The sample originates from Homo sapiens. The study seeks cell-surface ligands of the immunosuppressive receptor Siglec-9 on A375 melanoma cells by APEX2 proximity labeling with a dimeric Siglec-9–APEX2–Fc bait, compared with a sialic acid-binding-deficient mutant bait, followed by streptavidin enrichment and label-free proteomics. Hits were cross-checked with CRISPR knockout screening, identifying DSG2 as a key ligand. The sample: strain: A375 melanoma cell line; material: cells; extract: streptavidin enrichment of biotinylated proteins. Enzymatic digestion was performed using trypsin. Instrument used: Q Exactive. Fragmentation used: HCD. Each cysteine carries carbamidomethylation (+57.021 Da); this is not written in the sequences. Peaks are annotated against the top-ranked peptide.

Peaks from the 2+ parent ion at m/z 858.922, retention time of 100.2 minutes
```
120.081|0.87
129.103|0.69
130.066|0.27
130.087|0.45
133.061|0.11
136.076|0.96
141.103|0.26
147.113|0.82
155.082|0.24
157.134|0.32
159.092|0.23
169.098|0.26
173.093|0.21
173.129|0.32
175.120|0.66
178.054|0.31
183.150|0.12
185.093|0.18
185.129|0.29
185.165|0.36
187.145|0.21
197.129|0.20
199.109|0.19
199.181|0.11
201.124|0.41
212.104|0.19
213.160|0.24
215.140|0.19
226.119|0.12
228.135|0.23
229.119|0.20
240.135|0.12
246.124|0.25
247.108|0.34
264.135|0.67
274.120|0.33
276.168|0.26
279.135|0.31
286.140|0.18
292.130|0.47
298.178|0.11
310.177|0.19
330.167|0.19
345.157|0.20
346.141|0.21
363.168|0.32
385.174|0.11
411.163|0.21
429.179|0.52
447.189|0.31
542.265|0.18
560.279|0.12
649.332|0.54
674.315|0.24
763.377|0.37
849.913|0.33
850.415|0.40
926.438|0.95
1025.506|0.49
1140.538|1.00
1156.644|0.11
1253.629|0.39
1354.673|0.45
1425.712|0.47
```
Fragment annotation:
mz,ion
120.081,imm F
136.076,imm Y
155.082,AT-H2O internal
173.093,AT internal
175.120,y1
187.145,TL-CO internal
197.129,TL-H2O internal
201.124,LD-CO internal
212.104,NP internal
215.140,TL internal
229.119,LD internal
264.135,a2
274.120,b2-H2O
276.168,y2
292.130,b2
330.167,TLD internal
345.157,b3-H2O
346.141,b3-NH3
363.168,b3
447.189,b4-NH3
560.279,b5-NH3
649.332,y5
674.315,b6-H2O
763.377,y6
849.913,precursor-H2O(2+)
850.415,precursor-H2O(2+) isotope
926.438,y7
1025.506,y8
1140.538,y9
1253.629,y10
1354.673,y11
1425.712,y12
Best match: QYATLDVYNPFETR
P(correct): 0.90
Modifications: none; Molecular formula: C78H113N19O25; Monoisotopic mass: 1715.8155 Da; Intensity explained: 61%; Backbone bonds with an ion: 10 of 13; Protein match: Secretory carrier-associated membrane protein 3 (SCAMP3, O14828); Species: Homo sapiens; Neutral mass: 1715.829 Da; Order not fixed by the main ion series: Q1-Y2, P10-E12